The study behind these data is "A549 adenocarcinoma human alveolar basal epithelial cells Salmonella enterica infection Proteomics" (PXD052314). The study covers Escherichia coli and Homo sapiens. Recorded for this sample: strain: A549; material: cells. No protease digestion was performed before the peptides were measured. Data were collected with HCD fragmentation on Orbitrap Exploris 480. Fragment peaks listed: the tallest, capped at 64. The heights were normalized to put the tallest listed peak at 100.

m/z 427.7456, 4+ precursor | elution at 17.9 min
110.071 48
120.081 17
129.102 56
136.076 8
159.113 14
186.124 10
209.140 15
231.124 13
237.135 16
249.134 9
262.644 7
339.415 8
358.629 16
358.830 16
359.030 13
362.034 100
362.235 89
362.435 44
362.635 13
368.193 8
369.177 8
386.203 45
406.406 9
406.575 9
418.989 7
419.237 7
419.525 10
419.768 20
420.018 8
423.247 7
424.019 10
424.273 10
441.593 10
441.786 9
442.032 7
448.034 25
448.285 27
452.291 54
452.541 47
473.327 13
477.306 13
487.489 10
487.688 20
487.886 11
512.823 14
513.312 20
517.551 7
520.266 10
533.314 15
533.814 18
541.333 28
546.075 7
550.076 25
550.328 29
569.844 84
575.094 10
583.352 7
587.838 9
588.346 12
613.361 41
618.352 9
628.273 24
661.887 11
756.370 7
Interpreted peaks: 441.786 [y8 2+], 477.306 [y9 2+], 512.823 [y10 2+], 541.333 [y11 2+], 569.844 [y12 2+], 613.361 [y13 2+], 661.887 [y14 2+], 441.593 [y14 3+], 186.124 [b2], 386.203 [b4], 520.266 [b12 2+], 120.081 [b3-H2O 2+], 368.193 [b4-H2O], 369.177 [b4-NH3], 423.247 [p-H2O 4+]
Matches:
- KGAEPSGGAARGPVGKRL (99%)
Mods: none
Elemental formula: C72H126N26O22
Monoisotopic mass: 1706.9540 Da
Precursor mass error: -0.4 ppm
Protein match: Ubiquitin-conjugating enzyme E2 C (UBE2C, O00762)
Residues: 18-35
Protein's organism: Homo sapiens